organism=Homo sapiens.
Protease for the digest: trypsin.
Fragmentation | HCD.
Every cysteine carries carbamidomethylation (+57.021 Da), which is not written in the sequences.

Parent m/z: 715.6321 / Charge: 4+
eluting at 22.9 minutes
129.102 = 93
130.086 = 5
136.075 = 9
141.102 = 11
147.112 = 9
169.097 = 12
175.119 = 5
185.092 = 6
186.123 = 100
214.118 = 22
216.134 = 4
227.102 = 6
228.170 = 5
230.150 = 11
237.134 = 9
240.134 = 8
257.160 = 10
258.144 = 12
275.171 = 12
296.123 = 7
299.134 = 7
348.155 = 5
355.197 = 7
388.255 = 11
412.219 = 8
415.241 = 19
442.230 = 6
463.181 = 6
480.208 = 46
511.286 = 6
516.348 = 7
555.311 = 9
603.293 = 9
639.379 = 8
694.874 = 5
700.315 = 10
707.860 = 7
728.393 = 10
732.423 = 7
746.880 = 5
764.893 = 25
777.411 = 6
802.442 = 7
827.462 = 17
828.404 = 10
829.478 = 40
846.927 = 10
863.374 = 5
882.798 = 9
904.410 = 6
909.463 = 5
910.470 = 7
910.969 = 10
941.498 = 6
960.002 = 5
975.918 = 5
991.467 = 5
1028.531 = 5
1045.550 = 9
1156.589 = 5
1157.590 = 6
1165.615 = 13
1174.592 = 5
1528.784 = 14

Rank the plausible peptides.
#1 NVSTKPSNIVKYPEKESEPSEKIQK	0.99

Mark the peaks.
129.10 -> y1-H2O, 130.09 -> y1-NH3, 136.08 -> imm. Y, 147.11 -> y1, 185.09 -> internal-PS, 186.12 -> a2, 214.12 -> b2, 227.10 -> internal-PE, 228.17 -> internal-VK, 230.15 -> internal-TK, 257.16 -> y2-H2O, 258.14 -> y2-NH3, 275.17 -> y2, 299.13 -> internal-PSN, 355.20 -> internal-PEK, 388.26 -> y3, 412.22 -> internal-PSNI, 415.24 -> y7++, 442.23 -> internal-PSEK, 511.29 -> internal-PSNIV, 516.35 -> y4, 555.31 -> internal-PSEKI, 639.38 -> internal-PSNIVK, 700.32 -> internal-PEKESE, 707.86 -> y12-NH3++, 732.42 -> y6, 764.89 -> y13++, 777.41 -> y20+++, 829.48 -> y7, 882.80 -> y23+++, 910.47 -> y15++, 910.97 -> y15++ 13C, 941.50 -> b9, 960.00 -> y16++, 1028.53 -> y9-NH3, 1045.55 -> y9, 1156.59 -> y10-H2O, 1157.59 -> y10-H2O 13C, 1165.62 -> y20++, 1174.59 -> y10, 1528.78 -> y13